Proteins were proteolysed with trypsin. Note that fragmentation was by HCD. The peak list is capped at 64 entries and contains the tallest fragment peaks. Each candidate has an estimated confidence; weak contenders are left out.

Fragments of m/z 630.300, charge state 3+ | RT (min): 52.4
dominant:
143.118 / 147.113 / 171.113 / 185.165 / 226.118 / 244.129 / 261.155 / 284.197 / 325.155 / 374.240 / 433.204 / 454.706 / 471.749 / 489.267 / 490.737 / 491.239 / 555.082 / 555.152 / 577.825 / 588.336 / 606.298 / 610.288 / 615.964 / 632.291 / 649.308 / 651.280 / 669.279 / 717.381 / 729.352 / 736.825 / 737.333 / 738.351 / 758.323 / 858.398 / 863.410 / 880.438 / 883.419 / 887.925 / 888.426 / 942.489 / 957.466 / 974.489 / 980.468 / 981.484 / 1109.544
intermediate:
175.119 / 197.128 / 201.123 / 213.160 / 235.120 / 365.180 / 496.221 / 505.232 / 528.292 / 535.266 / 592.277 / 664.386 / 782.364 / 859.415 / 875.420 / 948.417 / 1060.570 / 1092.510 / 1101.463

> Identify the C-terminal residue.
That is lysine (K).

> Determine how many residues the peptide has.
The peptide is 16 residues long.

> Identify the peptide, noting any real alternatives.
1. [+43.0058]-AGDKPHMQTYEVDLNK, probability 99%

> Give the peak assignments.
147.113 = y1 | 261.155 = y2 | 374.240 = y3 | 489.267 = y4 | 588.336 = y5 | 717.381 = y6 | 880.438 = y7 | 981.484 = y8 | 491.239 = y8^2 | 1109.544 = y9 | 859.415 = y14^2 | 887.925 = y15^2 | 649.308 = b6 | 325.155 = b6^2 | 454.706 = b8^2 | 505.232 = b9^2 | 651.280 = b11^2 | 758.323 = b13^2 | 244.129 = y2-17 | 863.410 = y7-17 | 1092.510 = y9-17 | 496.221 = b9-18^2 | 235.120 = int. PH | 888.426 = y15^2 M+1